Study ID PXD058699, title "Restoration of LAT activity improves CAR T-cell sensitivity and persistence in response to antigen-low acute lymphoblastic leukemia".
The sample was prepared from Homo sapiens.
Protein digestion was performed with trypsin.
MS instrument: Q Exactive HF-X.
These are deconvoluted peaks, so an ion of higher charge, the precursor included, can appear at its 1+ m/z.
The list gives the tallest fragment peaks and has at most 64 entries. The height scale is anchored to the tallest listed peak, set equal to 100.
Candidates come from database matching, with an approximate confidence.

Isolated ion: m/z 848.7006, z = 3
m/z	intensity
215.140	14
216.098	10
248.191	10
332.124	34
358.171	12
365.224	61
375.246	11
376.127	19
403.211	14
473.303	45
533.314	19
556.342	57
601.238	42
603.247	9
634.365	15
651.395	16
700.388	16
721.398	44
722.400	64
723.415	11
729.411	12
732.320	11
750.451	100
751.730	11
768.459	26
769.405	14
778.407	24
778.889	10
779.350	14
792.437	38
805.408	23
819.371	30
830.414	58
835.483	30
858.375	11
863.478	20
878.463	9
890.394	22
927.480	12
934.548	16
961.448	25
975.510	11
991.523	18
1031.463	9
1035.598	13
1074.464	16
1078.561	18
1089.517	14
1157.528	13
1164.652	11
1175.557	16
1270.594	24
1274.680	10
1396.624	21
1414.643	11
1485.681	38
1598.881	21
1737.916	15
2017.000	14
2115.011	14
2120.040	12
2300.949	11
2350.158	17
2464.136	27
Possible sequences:
1. S[Phospho]FDYGNLSHAPVSGAAASTVS[Phospho]PSR[Label:13C(6)] | 98%
Modified residues: phosphorylation on S1, phosphorylation on S21 and a heavy SILAC label on R24 | Explained intensity: 37% | Source protein: Transcription factor HIVEP2 (HIVEP2, P31629) | Precursor neutral mass: 2543.080 Da
Fragment assignments:
- 365.224: y3
- 819.371: y7
- 890.394: y8
- 961.448: y9
- 1089.517: y11
- 2115.011: y21
- 533.314: y5-98
- 634.365: y6-98
- 721.398: y7-98
- 792.437: y8-98
- 863.478: y9-98
- 991.523: y11-98
- 1078.561: y12-98
- 1274.680: y14-98
- 927.480: y20-98^2
- 2017.000: y21-98
- 332.124: b3-98
- 779.350: b7-98
- 1074.464: b10-98
- 1270.594: b12-98
- 1414.643: b14-98
- 1485.681: b15-98
- 216.098: SGA internal